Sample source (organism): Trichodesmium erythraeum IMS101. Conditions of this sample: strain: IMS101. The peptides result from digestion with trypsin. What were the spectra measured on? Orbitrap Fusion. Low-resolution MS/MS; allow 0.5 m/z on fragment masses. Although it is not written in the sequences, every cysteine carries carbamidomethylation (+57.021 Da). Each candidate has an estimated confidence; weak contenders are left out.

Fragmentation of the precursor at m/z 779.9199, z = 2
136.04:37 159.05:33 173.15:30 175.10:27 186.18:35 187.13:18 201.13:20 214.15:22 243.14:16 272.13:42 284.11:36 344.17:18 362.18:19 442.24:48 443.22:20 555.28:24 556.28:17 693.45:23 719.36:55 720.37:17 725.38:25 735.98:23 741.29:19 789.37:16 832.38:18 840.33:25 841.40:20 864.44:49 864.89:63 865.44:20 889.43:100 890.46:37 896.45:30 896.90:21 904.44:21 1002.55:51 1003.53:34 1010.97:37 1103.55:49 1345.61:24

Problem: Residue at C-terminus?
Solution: Arginine (R).

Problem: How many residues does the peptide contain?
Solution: The peptide has 14 residues.

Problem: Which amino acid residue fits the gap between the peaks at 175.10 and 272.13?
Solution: The two peaks differ by 97.03; this matches proline (P), residue mass 97.05.

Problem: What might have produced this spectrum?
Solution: NVNQTLGLGNYIPR
Probability correct: 99%

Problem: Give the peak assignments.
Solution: y8 = 889.43, y6 = 719.36, y9 = 1002.55, y10 = 1103.55, y2 = 272.13, y8 M+1 = 890.46, imm Y = 136.04, a2 = 186.18, y9 M+1 = 1003.53, y1 = 175.10, b8 = 840.33, y12 = 1345.61, b2 = 214.15, y7 = 832.38, y6 M+1 = 720.37

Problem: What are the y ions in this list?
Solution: y1, y2, y6, y7, y8, y9, y10 and y12.